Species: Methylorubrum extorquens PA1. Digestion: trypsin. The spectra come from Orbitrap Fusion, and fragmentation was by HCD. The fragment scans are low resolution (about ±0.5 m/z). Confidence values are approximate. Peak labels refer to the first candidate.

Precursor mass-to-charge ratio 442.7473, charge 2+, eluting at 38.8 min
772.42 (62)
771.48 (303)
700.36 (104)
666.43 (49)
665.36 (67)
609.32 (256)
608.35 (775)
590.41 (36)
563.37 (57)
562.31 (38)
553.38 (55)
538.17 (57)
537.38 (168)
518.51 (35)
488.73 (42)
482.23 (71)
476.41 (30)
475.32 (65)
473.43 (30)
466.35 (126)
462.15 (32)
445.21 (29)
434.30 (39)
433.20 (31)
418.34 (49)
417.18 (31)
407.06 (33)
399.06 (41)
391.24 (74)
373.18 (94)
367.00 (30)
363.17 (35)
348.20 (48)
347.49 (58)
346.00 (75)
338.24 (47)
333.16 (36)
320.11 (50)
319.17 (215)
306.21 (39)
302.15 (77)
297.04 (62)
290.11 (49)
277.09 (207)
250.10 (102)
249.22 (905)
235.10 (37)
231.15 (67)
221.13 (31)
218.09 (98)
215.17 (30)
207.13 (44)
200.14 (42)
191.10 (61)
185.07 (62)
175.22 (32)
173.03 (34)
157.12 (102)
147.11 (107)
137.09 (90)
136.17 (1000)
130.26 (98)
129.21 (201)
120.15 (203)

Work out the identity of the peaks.
y1 +K (147.11), y2 +A (218.09), y3 +T (319.17), y4 +F (466.35), y5 +A (537.38), y6 +A (608.35), y7 +Y (771.48), b2 +LY (277.09), b3 +A (348.20), y1-H2O (129.21), y2-H2O (200.14), y3-NH3 (302.15), y6-H2O (590.41), a2 (249.22), Imm-F (120.15), Imm-Y (136.17), y6 13C (609.32), y7 13C (772.42)

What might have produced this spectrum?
{"LYAAFTAK": "firm, 99%"}

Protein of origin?
Succinate--CoA ligase [ADP-forming] subunit beta (sucC, A0A1S1P7B2), residues 194 to 201.

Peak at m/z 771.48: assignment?
The m/z 771.48 peak is y7, meaning the last 7 residues (YAAFTAK), charge 1+.

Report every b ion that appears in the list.
b2 and b3.

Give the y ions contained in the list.
y1, y2, y3, y4, y5, y6 and y7.